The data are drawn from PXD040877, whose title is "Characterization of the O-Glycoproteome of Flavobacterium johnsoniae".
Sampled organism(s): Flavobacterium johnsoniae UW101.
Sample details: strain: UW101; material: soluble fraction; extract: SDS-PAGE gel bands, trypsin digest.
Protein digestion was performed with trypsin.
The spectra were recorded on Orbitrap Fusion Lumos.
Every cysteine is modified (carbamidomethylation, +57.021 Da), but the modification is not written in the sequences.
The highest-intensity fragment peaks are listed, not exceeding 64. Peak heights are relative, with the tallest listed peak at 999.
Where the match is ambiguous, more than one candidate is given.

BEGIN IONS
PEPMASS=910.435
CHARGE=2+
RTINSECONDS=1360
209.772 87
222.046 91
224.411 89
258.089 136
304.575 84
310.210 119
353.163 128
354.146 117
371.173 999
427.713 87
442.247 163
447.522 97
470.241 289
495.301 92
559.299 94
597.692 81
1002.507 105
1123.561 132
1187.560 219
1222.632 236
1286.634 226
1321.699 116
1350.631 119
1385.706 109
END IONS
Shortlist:
1. CPIVVSETM[Oxidation]VEHM[Oxidation]KK [90%]
Explained intensity: 67% | Bonds covered: 4 of 14 | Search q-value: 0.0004 | Source protein: alanine dehydrogenase (Fjoh_2909, A5FFU7) | Protein positions: 273-287 | Order not shown by the fragments: C1-P2, V5-E11, H12-K15
Annotated peaks:
* 559.299 = y(4)
* 1350.631 = y(11)
* 258.089 = b(2)
* 371.173 = b(3)
* 470.241 = b(4)
* 495.301 = y(4)-CH4SO
* 1187.560 = y(10)-CH4SO
* 1286.634 = y(11)-CH4SO
* 1385.706 = y(12)-CH4SO
* 353.163 = b(3)-H2O
* 442.247 = a(4)
* 310.210 = int PIV